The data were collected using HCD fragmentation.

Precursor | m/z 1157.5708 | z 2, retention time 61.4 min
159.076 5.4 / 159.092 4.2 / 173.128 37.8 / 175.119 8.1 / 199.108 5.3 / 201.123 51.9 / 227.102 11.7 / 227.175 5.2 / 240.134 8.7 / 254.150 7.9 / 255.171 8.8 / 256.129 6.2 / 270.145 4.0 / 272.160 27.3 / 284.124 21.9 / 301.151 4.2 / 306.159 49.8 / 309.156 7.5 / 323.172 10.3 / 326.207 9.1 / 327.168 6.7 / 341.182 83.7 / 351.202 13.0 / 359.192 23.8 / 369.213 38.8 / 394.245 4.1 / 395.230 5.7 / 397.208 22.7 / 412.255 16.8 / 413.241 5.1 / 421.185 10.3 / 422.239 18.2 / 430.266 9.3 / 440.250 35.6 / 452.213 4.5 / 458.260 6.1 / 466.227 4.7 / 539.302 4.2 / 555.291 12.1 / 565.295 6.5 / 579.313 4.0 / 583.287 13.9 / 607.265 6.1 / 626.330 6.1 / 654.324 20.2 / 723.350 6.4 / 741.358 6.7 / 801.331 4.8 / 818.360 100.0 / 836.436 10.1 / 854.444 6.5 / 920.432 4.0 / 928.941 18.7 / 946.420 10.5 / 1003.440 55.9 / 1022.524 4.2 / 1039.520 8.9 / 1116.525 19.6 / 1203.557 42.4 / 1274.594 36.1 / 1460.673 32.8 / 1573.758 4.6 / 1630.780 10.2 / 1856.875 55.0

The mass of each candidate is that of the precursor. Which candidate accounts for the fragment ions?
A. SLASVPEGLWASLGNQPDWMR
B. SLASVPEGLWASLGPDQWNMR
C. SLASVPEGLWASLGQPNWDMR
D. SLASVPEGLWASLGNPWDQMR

Candidate C, SLASVPEGLWASLGQPNWDMR.

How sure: firm
Peaks accounted for: y1 (175.119) | y2 (306.159) | y3 (421.185) | y4 (607.265) | y6 (818.360) | y7 (946.420) | y8 (1003.440) | y9 (1116.525) | y10 (1203.557) | y11 (1274.594) | y12 (1460.673) | y13 (1573.758) | y14 (1630.780) | y16 (1856.875) | y16++ (928.941) | b2 (201.123) | b3 (272.160) | b4 (359.192) | b5 (458.260) | y6-NH3 (801.331) | y16-NH3++ (920.432) | b3-H2O (254.150) | b4-H2O (341.182) | b5-H2O (440.250) | b10-H2O (1022.524) | a2 (173.128) | a5 (430.266) | internal AS (159.076) | internal PE-CO (199.108) | internal PE (227.102) | internal PEG (284.124) | internal PEGL (397.208) | internal PEGLW (583.287) | internal PEGLWA (654.324) | immonium W (159.092)